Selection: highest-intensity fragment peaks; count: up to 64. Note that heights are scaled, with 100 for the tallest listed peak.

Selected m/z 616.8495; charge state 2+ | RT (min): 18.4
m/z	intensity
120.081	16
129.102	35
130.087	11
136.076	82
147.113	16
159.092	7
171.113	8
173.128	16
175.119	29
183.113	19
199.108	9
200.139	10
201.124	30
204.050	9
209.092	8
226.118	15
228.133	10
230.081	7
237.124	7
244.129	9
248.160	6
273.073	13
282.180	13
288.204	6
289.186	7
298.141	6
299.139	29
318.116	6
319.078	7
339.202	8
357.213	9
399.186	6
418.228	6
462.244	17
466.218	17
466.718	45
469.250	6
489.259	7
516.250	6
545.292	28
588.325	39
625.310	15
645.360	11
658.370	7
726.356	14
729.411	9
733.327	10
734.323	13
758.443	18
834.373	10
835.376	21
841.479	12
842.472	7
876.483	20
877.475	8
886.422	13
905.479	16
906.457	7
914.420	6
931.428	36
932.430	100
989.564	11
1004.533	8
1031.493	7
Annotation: 147.11 (y1 +K), 248.16 (y2 +T), 545.29 (y5 +PAE), 658.37 (y6 +L), 729.41 (y7 +A), 876.48 (y8 +F), 989.56 (y9 +L), 244.13 (b2 +DK), 357.21 (b3 +L), 129.10 (y1-18), 130.09 (y1-17), 226.12 (b2-18), 339.20 (b3-18), 120.08 (F immonium)
Best candidate: DKLFALPAETK, 99%
PTMs: none | Molecular formula: C57H93N13O17 | Theoretical neutral mass: 1231.6812 Da | Intensity explained: 20% | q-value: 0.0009 | Measured neutral mass: 1231.684 Da
Likely interfering peptide: YYM[Oxidation]LNIEAAK, 2+, precursor 616.30. Ions: 289.19 (y3), 418.23 (y4), 645.36 (y6), 758.44 (y7), 905.48 (y8)

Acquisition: Proteolysis was carried out with trypsin. Tandem mass spectra were obtained on Q Exactive HF by means of HCD fragmentation.